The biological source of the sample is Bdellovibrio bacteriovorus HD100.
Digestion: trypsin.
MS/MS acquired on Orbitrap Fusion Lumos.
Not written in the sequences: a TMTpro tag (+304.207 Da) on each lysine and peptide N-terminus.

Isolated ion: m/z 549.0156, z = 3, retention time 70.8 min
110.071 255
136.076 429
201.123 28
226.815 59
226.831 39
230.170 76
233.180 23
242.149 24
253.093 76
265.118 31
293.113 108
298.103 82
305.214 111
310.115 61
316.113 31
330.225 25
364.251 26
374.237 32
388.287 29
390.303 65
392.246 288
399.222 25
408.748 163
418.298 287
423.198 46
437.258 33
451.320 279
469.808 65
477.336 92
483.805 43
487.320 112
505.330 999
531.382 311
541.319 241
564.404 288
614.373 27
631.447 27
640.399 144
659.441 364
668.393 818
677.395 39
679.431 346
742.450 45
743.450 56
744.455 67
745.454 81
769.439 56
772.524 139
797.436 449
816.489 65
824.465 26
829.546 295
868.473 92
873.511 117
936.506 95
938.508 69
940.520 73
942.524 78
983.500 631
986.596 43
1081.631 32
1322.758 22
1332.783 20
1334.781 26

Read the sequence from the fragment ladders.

The 3+ precursor ion, m/z 549.0156, has neutral mass 1644.025 Da.

Stepping through the y ions from the C-terminus, beginning from water plus a proton (19.018):
y1 451.320: +432.302 = K(+304.21)
y2 564.404: +113.084 = L/I
y3 679.431: +115.027 = D
y4 816.489: +137.058 = H
y5 873.511: +57.022 = G
y6 986.596: +113.085 = L/I
Remaining mass between the last y ion and MH+: 658.44 = a gap, left open

b ladder, starting at 1.007 for a proton, read from the N-terminus:
b1 418.298: +417.291 = L/I with the terminal +304.21
b2 531.382: +113.084 = L/I
b3 659.441: +128.059 = Q
b4 772.524: +113.083 = L/I
b5 829.546: +57.022 = G
b7 1081.631: +252.085 = maybe D + H; order not shown
The gap from the last b ion to the whole peptide (MH+, less water) is 545.39, which corresponds to maybe K(+304.21) + L/I; order not shown

Sequence matched: LIQLGHDLK (theoretical mass 1644.022 Da). These steps cannot tell L from I.

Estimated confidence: very high, 99%
Fragment ions:
451.320 y_1
564.404 y_2
679.431 y_3
816.489 y_4
408.748 y_4++
873.511 y_5
437.258 y_5++
986.596 y_6
614.373 y_8++
418.298 b_1
531.382 b_2
659.441 b_3
772.524 b_4
829.546 b_5
483.805 b_6++
1081.631 b_7
541.319 b_7++
390.303 a_1
631.447 a_3
310.115 internal-GHD
423.198 internal-LGHD
110.071 immonium H
305.214 tag ion